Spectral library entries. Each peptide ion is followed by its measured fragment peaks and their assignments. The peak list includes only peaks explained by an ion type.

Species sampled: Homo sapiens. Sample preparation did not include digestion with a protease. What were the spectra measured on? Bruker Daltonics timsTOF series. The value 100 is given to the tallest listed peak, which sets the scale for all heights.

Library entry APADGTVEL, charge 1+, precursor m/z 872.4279
284.118	23	int PAD
341.144	20	int PADG
355.160	34	b4
412.176	29	b5
442.187	27	int PADGT
485.227	45	a6
495.222	72	b6-H2O
513.230	58	b6
584.302	31	a7
594.280	88	b7-H2O
612.291	81	b7
713.338	17	a8
723.319	31	b8-H2O
741.342	100	b8
801.396	58	y8
P(correct): 0.99

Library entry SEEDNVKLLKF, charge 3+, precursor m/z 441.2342
294.179	35	y2
458.183	42	int EDNV
520.345	53	y4
544.804	28	y9-NH3^2
553.314	70	y9^2
631.419	31	y5-NH3
648.438	100	y5
747.504	52	y6
861.543	38	y7
976.577	97	y8
P(correct): 0.99